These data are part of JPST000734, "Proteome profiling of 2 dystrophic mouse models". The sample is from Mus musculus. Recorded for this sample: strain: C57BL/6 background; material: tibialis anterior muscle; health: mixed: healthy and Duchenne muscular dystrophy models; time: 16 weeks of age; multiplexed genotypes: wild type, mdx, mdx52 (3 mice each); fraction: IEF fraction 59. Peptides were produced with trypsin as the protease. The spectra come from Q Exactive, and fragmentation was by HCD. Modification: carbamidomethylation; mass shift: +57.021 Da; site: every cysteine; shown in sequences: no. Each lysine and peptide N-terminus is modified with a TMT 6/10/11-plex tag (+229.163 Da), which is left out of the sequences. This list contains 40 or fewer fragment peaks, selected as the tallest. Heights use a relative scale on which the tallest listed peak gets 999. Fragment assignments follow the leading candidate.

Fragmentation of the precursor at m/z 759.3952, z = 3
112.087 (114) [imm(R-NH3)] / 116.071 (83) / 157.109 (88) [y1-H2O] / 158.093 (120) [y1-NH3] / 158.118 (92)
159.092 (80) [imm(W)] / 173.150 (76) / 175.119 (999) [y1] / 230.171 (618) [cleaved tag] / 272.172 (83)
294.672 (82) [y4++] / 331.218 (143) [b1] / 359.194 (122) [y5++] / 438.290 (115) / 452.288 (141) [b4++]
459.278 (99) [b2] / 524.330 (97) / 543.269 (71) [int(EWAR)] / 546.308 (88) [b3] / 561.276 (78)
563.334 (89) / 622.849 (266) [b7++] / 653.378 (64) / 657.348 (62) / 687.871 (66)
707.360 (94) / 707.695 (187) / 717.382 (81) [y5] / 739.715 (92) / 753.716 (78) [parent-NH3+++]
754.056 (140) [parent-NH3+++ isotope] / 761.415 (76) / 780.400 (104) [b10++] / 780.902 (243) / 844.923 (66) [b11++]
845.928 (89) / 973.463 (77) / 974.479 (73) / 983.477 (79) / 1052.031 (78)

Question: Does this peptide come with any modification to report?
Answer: Modifications to report: none.

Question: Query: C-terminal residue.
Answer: Arginine, written R.

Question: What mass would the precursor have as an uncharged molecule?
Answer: 2275.164 Da, the result of (m/z minus 1.00728) times 3.

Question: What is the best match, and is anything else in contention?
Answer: {"TQSKPEDEADEWARR": "99%"}